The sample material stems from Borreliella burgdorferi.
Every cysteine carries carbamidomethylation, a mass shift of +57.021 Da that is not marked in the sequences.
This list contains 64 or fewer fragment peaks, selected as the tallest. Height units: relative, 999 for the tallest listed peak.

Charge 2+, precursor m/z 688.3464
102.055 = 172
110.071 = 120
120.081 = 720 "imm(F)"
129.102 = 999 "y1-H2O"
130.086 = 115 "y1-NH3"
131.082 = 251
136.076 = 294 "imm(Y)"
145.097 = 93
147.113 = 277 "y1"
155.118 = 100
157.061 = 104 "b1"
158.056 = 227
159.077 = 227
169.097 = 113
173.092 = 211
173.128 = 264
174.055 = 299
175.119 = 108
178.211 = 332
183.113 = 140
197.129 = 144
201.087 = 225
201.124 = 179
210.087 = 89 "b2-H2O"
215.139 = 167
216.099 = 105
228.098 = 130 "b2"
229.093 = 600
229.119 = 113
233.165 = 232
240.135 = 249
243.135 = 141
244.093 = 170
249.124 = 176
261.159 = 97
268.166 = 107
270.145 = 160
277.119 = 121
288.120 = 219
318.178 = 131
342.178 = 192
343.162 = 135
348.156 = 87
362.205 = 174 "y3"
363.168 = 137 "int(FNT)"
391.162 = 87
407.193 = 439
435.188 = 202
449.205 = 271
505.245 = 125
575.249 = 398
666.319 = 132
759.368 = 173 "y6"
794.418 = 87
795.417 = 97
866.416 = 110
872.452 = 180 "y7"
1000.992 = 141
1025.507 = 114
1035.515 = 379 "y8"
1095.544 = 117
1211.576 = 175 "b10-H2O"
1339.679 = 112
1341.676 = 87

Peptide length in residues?
Its length is 11 residues.

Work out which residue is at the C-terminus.
K = lysine.

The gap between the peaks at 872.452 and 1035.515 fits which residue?
With a residue mass of 163.063, tyrosine (Y) matches the gap of 163.063.

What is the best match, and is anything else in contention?
(ac)-NAIYLYSFNTK (prob. 0.99)